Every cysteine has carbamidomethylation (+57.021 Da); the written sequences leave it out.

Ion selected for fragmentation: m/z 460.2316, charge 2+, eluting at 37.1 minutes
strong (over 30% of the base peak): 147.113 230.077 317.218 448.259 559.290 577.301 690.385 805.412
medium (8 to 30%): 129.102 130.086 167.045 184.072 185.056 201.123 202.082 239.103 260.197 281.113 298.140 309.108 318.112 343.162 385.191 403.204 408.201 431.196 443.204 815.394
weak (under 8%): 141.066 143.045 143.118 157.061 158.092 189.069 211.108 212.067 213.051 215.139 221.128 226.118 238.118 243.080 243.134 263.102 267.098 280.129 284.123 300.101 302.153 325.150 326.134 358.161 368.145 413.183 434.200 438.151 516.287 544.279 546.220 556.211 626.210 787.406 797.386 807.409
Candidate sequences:
* NDLEMGIK (confidence 99%)
Modifications: none | Molecular formula: C38H66N10O14S | Backbone bonds with an ion: 7 of 7 | Source protein: Target of EGR1 protein 1 (TOE1, Q96GM8) | Residues: 401-408 | Species: Homo sapiens | Measured neutral mass: 918.449 Da | Stretches of unproven order: none
Labelled peaks:
- 129.102: y1-H2O
- 130.086: y1-NH3
- 147.113: y1
- 189.069: int(MG)
- 202.082: a2
- 212.067: b2-H2O
- 213.051: b2-NH3
- 215.139: int(LE-CO)
- 230.077: b2
- 243.134: int(LE)
- 260.197: y2
- 300.101: int(EMG-H2O)
- 302.153: int(MGI)
- 317.218: y3
- 318.112: int(EMG)
- 325.150: b3-H2O
- 326.134: b3-NH3
- 343.162: b3
- 358.161: int(DLE)
- 431.196: int(LEMG)
- 448.259: y4
- 559.290: y5-H2O
- 577.301: y5
- 690.385: y6
- 787.406: y7-H2O
- 805.412: y7

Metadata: The sample was taken from Homo sapiens. For digestion, trypsin was used. The fragmentation method was HCD.